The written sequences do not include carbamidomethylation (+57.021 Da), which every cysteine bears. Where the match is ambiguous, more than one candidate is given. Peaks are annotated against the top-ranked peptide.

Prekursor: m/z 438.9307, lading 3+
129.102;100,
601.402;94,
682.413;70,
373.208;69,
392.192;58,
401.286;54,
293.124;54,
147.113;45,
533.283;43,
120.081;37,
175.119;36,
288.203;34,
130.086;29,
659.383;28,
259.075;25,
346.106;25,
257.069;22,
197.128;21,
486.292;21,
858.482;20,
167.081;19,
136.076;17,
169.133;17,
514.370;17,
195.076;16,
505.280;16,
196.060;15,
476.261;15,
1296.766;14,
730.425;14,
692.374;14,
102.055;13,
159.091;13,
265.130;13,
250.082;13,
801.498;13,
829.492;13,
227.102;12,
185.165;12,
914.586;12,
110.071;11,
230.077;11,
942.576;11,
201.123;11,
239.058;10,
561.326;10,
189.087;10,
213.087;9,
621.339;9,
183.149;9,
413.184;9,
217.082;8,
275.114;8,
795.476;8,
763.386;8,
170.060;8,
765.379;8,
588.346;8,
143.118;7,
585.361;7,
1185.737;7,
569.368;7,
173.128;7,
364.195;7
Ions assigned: 102.06 [immonium E]; 110.07 [immonium H]; 129.10 [y1-H2O]; 130.09 [y1-NH3]; 147.11 [y1]; 265.13 [a2]; 275.11 [b2-H2O]; 293.12 [b2]; 364.20 [a3]; 373.21 [y3]; 392.19 [b3]; 486.29 [y4]; 505.28 [b4]; 585.36 [y5]; 682.41 [y6]; 730.43 [b6]; 801.50 [a7]; 829.49 [b7]; 914.59 [a8]; 942.58 [b8]
Rank 1: [Delta:H(2)C(2)]-EHVIKPVIPEK [85%]; or another sequence or form [15%]
PTMs: an acetaldehyde adduct on the N-terminus
Theoretical neutral mass: 1313.7707 Da
Bond coverage: 8 of 10
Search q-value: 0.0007
Measured neutral mass: 1313.770 Da

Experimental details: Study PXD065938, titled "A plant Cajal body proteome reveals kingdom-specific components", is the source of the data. The biological source of the sample is Nicotiana benthamiana. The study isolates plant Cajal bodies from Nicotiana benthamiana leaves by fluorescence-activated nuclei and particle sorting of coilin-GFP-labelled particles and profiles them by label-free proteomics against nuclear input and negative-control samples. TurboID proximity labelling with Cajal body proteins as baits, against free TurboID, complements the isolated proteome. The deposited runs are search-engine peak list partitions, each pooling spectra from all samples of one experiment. Recorded for this sample: material: leaf nuclear fractions and isolated Cajal bodies; extract: fluorescence-activated sorted nuclei and particles, crosslink reversed; method: label-free, Orbitrap Exploris 480, top20 HCD; pooled peak list. The protein sample was treated with trypsin for digestion. Fragments with a clear isotope pattern were recalculated as singly charged ions.